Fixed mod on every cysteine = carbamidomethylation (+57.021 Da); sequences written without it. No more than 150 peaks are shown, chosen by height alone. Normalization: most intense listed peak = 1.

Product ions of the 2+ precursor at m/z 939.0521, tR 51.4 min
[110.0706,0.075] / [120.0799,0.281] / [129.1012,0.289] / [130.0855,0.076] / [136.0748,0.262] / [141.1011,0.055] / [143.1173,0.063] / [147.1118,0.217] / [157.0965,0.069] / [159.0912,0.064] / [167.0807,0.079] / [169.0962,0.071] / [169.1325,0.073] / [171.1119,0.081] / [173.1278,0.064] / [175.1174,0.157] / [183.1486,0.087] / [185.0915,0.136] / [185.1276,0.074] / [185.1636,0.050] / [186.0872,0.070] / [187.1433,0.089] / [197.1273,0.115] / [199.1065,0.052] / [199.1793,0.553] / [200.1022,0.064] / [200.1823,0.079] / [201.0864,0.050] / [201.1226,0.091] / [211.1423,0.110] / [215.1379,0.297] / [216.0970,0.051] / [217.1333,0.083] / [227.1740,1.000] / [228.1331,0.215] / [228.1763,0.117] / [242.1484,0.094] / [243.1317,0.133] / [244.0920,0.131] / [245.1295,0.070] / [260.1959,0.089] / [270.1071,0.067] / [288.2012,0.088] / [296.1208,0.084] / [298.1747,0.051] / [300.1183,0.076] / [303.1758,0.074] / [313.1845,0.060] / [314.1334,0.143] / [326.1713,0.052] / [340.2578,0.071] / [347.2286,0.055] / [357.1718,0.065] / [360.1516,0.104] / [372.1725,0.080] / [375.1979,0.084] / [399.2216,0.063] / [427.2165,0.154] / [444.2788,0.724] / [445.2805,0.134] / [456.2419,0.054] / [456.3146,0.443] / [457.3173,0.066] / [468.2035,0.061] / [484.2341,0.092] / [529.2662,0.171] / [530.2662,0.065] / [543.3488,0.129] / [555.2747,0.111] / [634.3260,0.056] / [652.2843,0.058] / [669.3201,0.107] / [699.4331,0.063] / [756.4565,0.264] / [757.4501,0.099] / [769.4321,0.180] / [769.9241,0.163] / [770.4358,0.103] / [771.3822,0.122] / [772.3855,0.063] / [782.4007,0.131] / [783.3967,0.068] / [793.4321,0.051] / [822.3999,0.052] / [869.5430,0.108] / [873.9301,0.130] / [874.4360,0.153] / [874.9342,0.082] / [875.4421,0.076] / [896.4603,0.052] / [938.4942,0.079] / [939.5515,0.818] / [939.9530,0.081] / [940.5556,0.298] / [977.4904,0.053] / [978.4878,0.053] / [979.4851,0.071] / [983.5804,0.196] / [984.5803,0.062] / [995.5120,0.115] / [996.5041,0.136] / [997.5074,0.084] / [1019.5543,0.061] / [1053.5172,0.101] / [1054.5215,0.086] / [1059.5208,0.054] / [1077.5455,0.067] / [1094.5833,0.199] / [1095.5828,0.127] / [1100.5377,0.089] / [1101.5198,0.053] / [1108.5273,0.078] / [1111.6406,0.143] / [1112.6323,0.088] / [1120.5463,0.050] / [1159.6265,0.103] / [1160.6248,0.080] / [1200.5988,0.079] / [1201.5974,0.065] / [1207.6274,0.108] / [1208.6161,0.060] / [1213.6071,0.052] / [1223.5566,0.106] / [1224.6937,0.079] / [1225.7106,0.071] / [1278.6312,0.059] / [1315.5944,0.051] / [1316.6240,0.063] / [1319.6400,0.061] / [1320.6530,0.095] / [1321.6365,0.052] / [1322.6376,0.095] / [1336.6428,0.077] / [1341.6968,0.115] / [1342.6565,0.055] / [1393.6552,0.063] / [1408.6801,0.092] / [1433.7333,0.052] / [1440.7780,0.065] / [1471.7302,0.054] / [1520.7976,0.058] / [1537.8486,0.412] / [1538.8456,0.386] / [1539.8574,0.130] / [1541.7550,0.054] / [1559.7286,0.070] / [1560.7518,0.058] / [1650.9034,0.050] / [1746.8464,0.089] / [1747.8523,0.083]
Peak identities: b2 (227.1740); y4 (444.2788); a2 (199.1793); y15 (1537.8486); y15 iso1 (1538.8456); y1-H2O (129.1012); y8 (756.4565); y1 (147.1118); internal LGG (228.1331); y10 (983.5804); y15++ (769.4321); internal IPSE (427.2165); internal PSE (314.1334); y11 (1111.6406); y4 iso1 (445.2805); y15 iso2 (1539.8574); y5 (543.3488); b2 iso1 (228.1763); internal PSELQ (555.2747); y9 (869.5430); internal PSELQN (669.3201); y2 (260.1959); internal PSE-H2O (296.1208); a2 iso1 (200.1823); y1-NH3 (130.0855); b3 (340.2578); y7 (699.4331); y10 iso1 (984.5803); internal GGVV (313.1845); y3 (347.2286); internal IPS (298.1747)
Plausible peptides: {"IIIPSELQNLGGVVPSIK": "90%"}
Chemical formula: C86H149N21O25 | Intensity explained: 36% | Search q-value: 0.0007

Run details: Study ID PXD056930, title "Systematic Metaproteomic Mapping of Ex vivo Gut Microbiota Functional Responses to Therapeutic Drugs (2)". Ex vivo fecal microbiota cultured with drugs; proteins trypsin-digested; label-free nanoLC-MS/MS on C18 tip column, 1 h gradient, Orbitrap Exploris 480, DDA top-15 HCD. Experimental condition: organism: human gut metagenome; material: feces (ex vivo cultured gut microbiota). The protease here was trypsin. Fragmentation by HCD; spectra measured on Orbitrap Exploris 480.